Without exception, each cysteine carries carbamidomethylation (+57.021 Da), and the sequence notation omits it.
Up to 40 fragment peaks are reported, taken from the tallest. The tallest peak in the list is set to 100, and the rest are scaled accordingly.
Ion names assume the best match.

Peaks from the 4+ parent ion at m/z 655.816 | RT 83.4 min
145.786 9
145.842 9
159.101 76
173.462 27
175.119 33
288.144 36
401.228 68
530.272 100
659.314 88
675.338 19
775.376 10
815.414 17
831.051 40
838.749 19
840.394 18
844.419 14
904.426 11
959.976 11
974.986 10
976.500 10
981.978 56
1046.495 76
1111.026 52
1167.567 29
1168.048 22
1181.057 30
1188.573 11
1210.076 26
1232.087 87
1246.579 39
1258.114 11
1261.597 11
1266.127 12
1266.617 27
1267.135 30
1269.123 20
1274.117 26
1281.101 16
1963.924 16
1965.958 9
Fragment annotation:
  159.101 z(1)
  175.119 y(1)
  288.144 z(2)
  401.228 z(3)
  530.272 z(4)
  659.314 z(5)
  675.338 y(5)
  775.376 c(12)++
  815.414 z(6)
  831.051 z(19)+++
  981.978 c(15)++
  1046.495 c(16)++
  1111.026 c(17)++
  1167.567 c(18)++
  1232.087 c(19)++
Peptide candidates:
* LMEETEELCLQREQREELER: very likely, 90%
PTMs: only the fixed ones
Chemical formula: C106H178N32O41S2
Calculated monoisotopic mass: 2619.2269 Da
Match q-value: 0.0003
Protein match: Pleckstrin homology domain-containing family D member 1 (Plekhd1, B2RPU2)

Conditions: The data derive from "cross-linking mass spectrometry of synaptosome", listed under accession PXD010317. Biological source: Mus musculus. Conditions of this sample: run type: fraction series; strain: C57BL/6; material: cerebellum; extract: synaptosome fraction; treatment: DSSO cross-linking; fraction: SCX fraction 19. Protease for the digest: trypsin. Precursors were fragmented using ETD; instrument: LTQ Orbitrap Elite.